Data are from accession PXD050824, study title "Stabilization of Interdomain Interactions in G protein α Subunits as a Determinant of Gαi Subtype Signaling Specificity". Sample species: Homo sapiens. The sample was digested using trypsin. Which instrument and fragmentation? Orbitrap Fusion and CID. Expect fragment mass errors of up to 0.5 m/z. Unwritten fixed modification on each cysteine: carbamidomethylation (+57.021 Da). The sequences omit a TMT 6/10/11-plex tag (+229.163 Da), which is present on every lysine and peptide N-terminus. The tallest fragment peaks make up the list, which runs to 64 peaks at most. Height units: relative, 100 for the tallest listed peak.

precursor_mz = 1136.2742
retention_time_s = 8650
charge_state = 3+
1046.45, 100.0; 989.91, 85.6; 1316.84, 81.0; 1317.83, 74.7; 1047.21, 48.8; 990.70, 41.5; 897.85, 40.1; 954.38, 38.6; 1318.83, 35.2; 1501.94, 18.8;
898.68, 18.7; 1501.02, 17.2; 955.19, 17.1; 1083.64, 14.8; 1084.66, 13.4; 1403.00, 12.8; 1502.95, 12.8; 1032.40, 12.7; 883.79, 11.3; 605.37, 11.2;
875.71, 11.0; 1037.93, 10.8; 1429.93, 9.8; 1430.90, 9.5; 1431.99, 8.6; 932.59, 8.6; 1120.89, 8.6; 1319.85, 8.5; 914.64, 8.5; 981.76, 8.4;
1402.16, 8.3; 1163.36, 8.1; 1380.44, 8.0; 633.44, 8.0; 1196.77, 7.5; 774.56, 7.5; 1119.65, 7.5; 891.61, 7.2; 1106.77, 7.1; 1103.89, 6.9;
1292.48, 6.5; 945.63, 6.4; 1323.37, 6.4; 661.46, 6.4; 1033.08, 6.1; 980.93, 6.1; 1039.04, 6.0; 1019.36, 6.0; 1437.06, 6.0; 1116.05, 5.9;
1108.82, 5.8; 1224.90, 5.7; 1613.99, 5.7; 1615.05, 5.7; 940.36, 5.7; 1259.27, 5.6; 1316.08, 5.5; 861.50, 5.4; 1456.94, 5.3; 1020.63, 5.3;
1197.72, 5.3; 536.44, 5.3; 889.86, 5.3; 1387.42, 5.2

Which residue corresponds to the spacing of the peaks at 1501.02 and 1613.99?
Delta = 112.97; match: leucine or isoleucine (L/I) (residue mass 113.08).

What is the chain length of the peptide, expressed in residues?
A total of 25 residues.

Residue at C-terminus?
Lysine, K.

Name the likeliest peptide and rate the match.
FLDYLSDLCVSNHIAIPVTQELICK
Estimated confidence: near certain

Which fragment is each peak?
y2: 536.44
y5: 891.61
y7: 1120.89
y9: 1316.84
y10: 1429.93
y11: 1501.02
y12: 1613.99
y22(2+): 1402.16
b3: 605.37
b7: 1083.64
b8: 1196.77
b13(2+): 897.85
b14(2+): 954.38
b15(2+): 989.91
b16(2+): 1046.45
b21(2+): 1323.37
b8 13C: 1197.72
y9 13C: 1317.83
y10 13C: 1430.90
y11 13C: 1501.94
y12 13C: 1615.05

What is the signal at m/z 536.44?
At m/z 536.44 the ion is y2, which denotes the last 2 residues (CK), charge 1+.

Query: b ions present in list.
b3, b7, b8, b13, b14, b15, b16 and b21.

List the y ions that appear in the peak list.
y2, y5, y7, y9, y10, y11, y12 and y22.